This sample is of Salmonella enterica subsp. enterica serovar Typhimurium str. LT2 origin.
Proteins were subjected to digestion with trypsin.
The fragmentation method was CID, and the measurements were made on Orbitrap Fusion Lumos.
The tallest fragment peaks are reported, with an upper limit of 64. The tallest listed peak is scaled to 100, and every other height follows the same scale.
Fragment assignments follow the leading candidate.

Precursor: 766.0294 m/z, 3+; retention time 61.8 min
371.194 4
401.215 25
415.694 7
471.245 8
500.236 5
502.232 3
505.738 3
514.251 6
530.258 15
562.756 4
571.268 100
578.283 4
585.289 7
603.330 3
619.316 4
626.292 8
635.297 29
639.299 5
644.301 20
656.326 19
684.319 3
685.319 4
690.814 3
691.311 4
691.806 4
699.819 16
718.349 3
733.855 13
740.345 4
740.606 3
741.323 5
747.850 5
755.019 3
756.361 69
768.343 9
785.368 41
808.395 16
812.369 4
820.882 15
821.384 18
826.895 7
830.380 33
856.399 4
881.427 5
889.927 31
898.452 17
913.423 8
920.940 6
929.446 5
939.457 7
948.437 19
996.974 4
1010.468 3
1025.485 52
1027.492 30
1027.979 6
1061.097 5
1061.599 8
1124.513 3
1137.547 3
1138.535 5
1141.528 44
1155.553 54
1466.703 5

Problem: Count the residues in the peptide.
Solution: Number of residues: 19.

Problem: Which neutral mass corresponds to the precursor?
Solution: It is 2295.066 Da, since (m/z − 1.00728) × 3 gives that value.

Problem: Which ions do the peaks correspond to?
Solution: y3 +PER 401.215, y4 +E 530.258, y5 +N 644.301, y6 +W 830.380, y6++ 415.694, y7 +V 929.446, y9 +PD 1141.528, y9++ 571.268, y10++ +Q 635.297, y11++ +E 699.819, y12++ +L 756.361, y13++ +E 820.882, y14++ +A 856.399, y15++ +N 913.423, y17+++ +EV 685.319, b4 471.245, b5 +N 585.289, b6 +A 656.326, b7 +E 785.368, b8 +L 898.452, b9 +E 1027.492, b10 +Q 1155.553, b13 +PDV 1466.703, y5-H2O 626.292, y6-H2O 812.369, y9-NH3++ 562.756, y11-H2O++ 690.814, y11-NH3++ 691.311, y12-NH3++ 747.850, b6-NH3 639.299, b7-NH3 768.343, b8-NH3 881.427, b9-NH3 1010.468, b10-H2O 1137.547, b10-NH3 1138.535, int. LEQ 371.194, int. ELEQ 500.236, int. PDVWNE 741.323, y11-NH3++ isotope 691.806, y13++ isotope 821.384

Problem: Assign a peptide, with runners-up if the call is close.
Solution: LEEVNAELEQPDVWNEPER
Confidence in the match: near certain, 99%